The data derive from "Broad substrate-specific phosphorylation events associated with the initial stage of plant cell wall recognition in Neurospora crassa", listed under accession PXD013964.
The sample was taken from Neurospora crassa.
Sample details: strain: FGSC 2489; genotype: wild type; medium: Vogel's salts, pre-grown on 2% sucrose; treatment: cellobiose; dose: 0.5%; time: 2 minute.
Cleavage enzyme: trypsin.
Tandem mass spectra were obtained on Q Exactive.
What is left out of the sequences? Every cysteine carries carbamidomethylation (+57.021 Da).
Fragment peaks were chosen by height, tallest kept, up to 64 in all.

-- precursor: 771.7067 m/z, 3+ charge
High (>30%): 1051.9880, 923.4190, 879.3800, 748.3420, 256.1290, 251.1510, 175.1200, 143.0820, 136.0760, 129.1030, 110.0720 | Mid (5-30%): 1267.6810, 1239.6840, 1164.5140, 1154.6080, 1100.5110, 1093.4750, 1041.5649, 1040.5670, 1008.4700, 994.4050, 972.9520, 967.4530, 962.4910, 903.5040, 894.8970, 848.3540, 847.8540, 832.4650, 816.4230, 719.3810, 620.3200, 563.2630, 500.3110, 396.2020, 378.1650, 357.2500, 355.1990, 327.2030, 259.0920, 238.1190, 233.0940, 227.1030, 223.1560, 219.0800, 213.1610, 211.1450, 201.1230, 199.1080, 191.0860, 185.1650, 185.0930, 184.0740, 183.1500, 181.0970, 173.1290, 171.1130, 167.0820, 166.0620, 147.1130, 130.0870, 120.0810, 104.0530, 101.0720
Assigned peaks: no assignments
Candidate: unidentified
Measured neutral mass: 2312.098 Da